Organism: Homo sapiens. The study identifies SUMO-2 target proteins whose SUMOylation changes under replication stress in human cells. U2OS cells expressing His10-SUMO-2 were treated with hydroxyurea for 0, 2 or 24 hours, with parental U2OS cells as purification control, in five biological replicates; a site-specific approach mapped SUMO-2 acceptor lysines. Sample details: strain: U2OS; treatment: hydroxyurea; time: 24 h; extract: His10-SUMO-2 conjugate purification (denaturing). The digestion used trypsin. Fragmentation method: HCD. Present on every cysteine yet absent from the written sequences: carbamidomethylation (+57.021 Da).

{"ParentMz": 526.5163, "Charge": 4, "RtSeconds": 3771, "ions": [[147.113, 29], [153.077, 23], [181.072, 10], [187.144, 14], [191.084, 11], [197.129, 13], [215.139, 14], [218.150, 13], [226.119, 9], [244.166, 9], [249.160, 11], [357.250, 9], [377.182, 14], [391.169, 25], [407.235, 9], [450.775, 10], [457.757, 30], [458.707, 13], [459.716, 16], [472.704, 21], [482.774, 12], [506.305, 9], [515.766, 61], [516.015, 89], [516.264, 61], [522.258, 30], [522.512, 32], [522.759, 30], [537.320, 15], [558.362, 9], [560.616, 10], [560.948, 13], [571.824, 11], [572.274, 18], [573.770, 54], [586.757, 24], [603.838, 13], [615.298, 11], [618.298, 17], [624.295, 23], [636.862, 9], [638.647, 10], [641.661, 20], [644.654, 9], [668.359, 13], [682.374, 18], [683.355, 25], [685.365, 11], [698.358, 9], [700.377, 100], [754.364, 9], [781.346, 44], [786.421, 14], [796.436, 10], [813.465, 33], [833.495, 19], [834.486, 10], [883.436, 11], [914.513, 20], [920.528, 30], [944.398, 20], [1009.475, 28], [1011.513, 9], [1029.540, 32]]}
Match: (+43.01)-HGFRQEYLDTLYRYAK
Est. probability: 0.99
Modifications: carbamylation on the N-terminus
Theoretical neutral mass: 2102.0334 Da
Precursor mass error: +1.3 ppm
Intensity explained: 47%
From protein: Eukaryotic translation initiation factor 3 subunit E (EIF3E, P60228)
Organism: Homo sapiens
Order not shown by the fragments: G2-L8, R13-Y14
Fragment assignments: 147.113 (y1), 153.077 (a1), 181.072 (b1), 187.144 (internal-TL-CO), 197.129 (internal-TL-H2O), 215.139 (internal-TL), 218.150 (y2), 391.169 (b6-NH3++), 407.235 (y6++), 457.757 (y7++), 472.704 (b7-NH3++), 522.258 (precursor-NH3++++), 522.512 (precursor-NH3++++ 13C), 522.759 (precursor-NH3++++ 13C2), 537.320 (y4), 586.757 (b9-NH3++), 641.661 (y15+++), 683.355 (y5-NH3), 700.377 (y5), 781.346 (b6-NH3), 796.436 (y6-NH3), 813.465 (y6), 914.513 (y7), 944.398 (b7-NH3), 1029.540 (y8)